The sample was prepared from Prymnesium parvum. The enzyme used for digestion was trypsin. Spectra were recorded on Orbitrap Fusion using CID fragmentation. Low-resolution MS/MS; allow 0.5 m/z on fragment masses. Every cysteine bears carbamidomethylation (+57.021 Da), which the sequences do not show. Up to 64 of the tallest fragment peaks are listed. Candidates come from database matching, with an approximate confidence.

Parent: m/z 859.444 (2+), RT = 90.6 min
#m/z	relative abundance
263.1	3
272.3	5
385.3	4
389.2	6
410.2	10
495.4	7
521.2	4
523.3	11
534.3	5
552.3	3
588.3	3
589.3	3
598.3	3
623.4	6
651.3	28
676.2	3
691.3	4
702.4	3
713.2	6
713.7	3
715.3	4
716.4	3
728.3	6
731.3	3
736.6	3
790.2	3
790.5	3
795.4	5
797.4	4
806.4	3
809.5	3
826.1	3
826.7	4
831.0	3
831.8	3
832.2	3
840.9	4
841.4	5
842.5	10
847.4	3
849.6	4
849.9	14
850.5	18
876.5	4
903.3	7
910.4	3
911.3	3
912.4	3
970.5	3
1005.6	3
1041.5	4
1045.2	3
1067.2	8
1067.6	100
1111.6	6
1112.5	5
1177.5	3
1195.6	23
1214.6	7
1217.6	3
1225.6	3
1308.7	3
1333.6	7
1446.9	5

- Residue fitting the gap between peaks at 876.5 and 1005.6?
  Observed 129.1, residue mass 129.0, matched to glutamate (E).

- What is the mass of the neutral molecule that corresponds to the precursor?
  Mass (neutral) 1716.873 Da, computed as (m/z − 1.00728) × 2.

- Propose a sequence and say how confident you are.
  YVFIQPGAEGGDVLPR (confidence 0.99)

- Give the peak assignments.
  263.1 b2; 272.3 y2; 385.3 y3; 410.2 b3; 495.4 a4; 523.3 b4; 623.4 a5; 651.3 b5; 713.2 y7; 731.3 b6-17; 842.5 y8; 850.5 precursor-18^2; 876.5 b8; 970.5 y10; 1005.6 b9; 1067.6 y11; 1177.5 y12-18; 1195.6 y12; 1217.6 b12-17; 1308.7 y13; 1333.6 b13; 1446.9 b14

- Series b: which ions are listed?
  b2, b3, b4, b5, b8, b9, b13 and b14.

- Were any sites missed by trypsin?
  Zero missed sites.

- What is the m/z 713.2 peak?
  m/z 713.2 corresponds to y7, i.e. the last 7 residues (GGDVLPR), charge 1+.